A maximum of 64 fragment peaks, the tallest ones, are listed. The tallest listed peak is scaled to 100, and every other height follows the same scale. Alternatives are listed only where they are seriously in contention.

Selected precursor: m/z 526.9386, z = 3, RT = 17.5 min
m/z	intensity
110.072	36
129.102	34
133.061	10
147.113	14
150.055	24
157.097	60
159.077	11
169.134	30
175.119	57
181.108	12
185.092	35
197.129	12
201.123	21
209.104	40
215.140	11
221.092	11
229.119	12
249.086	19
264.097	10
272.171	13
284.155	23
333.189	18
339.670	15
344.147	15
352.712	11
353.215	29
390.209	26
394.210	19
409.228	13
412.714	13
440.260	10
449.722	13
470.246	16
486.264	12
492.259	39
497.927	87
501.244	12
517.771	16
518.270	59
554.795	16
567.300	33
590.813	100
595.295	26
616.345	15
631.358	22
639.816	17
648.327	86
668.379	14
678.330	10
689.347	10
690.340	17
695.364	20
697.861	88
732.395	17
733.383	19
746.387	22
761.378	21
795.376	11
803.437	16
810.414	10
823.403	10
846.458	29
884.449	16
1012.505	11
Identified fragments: 175.12 (y1), 333.19 (y3), 470.25 (y4), 567.30 (y5), 284.16 (y5++), 695.36 (y6), 590.81 (y10++), 648.33 (y11++), 697.86 (y12++), 746.39 (y13++), 497.93 (y13+++), 185.09 (b2), 668.38 (b6), 884.45 (b8), 1012.51 (b9), 678.33 (y6-NH3), 339.67 (y6-NH3++), 639.82 (y11-NH3++), 689.35 (y12-NH3++), 157.10 (a2), 159.08 (SA internal), 169.13 (PV-CO internal), 197.13 (PV internal), 201.12 (DL-CO internal), 229.12 (DL internal), 486.26 (DLRT internal), 501.24 (RTDQ internal), 110.07 (imm. H)
Rank 1: SPVDLRTDQPHSAR
Probability correct: 0.99
Modified residues: none; Matched intensity: 56%; Bond coverage: 10 of 13; From protein: Methyltransferase (FRAAL2983, Q0RLH7); Location: 23-36; Organism: Frankia alni; Observed mass: 1577.794 Da

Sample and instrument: Taxonomy: Frankia alni ACN14a. Conditions of this sample: strain: ACN14a. The proteins had been digested by trypsin. Instrument | Q Exactive.